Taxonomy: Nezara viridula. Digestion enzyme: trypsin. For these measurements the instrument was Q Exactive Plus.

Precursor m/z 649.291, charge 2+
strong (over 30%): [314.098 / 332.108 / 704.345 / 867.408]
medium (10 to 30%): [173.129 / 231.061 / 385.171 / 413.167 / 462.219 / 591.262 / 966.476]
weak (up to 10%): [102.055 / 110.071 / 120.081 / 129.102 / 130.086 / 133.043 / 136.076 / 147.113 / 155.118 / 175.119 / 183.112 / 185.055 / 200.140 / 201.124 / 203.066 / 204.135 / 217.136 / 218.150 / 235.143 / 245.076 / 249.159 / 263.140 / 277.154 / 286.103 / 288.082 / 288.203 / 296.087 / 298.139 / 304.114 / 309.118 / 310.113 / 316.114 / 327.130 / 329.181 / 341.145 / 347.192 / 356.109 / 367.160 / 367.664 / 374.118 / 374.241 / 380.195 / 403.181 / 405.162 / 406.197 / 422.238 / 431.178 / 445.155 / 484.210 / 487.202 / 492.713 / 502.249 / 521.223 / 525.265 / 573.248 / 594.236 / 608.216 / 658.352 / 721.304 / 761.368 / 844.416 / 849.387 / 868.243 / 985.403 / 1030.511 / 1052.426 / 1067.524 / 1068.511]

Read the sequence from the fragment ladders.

Precursor neutral mass is 1296.567 Da (m/z 649.291, charge state 2+).

y series, read from the C-terminus, beginning at water plus a proton (19.018):
y1 147.113: +128.095 = K
y2 218.150: +71.037 = A
y3 347.192: +129.042 = E
y4 462.219: +115.027 = D
y5 591.262: +129.043 = E
y6 704.345: +113.083 = L/I
y7 867.408: +163.063 = Y
y8 966.476: +99.068 = V
y9 1067.524: +101.048 = T
MH+ exceeds the last y ion by 230.05, corresponding to possibly D + D

b series, read from the N-terminus, beginning at a proton (1.007):
b2 231.061: +230.054 = possibly D + D
b3 332.108: +101.047 = T
b4 431.178: +99.070 = V
b5 594.236: +163.058 = Y

What the steps support is {230.054}TVYLEDEAK; they leave the rest open. Any L could be I.

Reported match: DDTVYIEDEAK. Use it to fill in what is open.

Gap 230.054 -> DD (230.054)
Its calculated mass is 1296.572 Da, and the precursor gives 1296.567.

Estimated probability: 0.99
Annotation: imm(E) = 102.055, y1-H2O = 129.102, y1-NH3 = 130.086, imm(Y) = 136.076, y1 = 147.113, y2-H2O = 200.140, y2-NH3 = 201.124, a2 = 203.066, y2 = 218.150, b2 = 231.061, internal VY-CO = 235.143, internal ED = 245.076, internal YI-CO = 249.159, internal VY = 263.140, internal YI = 277.154, a3 = 304.114, b3-H2O = 314.098, internal DEA = 316.114, y3-H2O = 329.181, b3 = 332.108, y3 = 347.192, internal EDE-H2O = 356.109, internal EDE = 374.118, a4 = 403.181, internal YIE = 406.197, b4-H2O = 413.167, b4 = 431.178, internal EDEA = 445.155, y4 = 462.219, internal IEDE = 487.202, internal YIED = 521.223, y9-H2O²⁺ = 525.265, y5-H2O = 573.248, y5 = 591.262, b5 = 594.236, y6 = 704.345, y7 = 867.408, y8 = 966.476, y9 = 1067.524